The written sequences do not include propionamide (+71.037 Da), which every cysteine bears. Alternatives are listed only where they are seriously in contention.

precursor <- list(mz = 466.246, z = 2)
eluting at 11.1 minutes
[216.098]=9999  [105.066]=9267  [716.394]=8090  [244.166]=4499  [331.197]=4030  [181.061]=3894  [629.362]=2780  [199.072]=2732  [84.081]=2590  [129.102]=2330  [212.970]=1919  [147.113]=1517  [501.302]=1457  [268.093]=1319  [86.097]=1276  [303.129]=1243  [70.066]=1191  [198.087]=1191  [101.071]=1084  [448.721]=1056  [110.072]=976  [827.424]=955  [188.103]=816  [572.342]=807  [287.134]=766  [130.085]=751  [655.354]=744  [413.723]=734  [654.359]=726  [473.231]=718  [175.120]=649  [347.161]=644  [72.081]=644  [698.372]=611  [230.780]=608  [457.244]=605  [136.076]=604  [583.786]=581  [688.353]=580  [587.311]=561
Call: SQSGAAVSPK 99%
Mods: none
Monoisotopic mass: 930.4771 Da
Explained intensity: 66%
Bond coverage: 7 of 9
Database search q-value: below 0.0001
Source protein: Chromosome 6 C4orf3 homolog (C6H4orf3, G5E6P8)
Location: 34-43
Taxon: Bos taurus
Precursor neutral mass: 930.477 Da
Stretches of unproven order: S1-Q2, A6-V7
Annotation: {"216.10": "b(2)", "716.39": "y(8)", "244.17": "y(2)", "331.20": "y(3)", "629.36": "y(7)", "199.07": "b(2)-17", "84.08": "imm. K-17", "129.10": "y(1)-18", "147.11": "y(1)", "501.30": "y(5)", "303.13": "b(3)", "70.07": "imm. P", "198.09": "b(2)-18", "101.07": "imm. Q", "827.42": "y(9)-17", "188.10": "a(2)", "572.34": "y(6)", "287.13": "int(SGAA)", "130.09": "y(1)-17", "413.72": "y(9)-18^2", "72.08": "imm. V", "457.24": "precursor-18^2"}

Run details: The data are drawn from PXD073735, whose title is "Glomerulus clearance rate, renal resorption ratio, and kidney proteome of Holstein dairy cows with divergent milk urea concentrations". Source organism: Bos taurus. Recorded for this sample: strain: German Holstein; material: kidney cortex and medulla; medium: total mixed ration, 15% crude protein. Proteolysis: trypsin. Instrument | Q Exactive HF.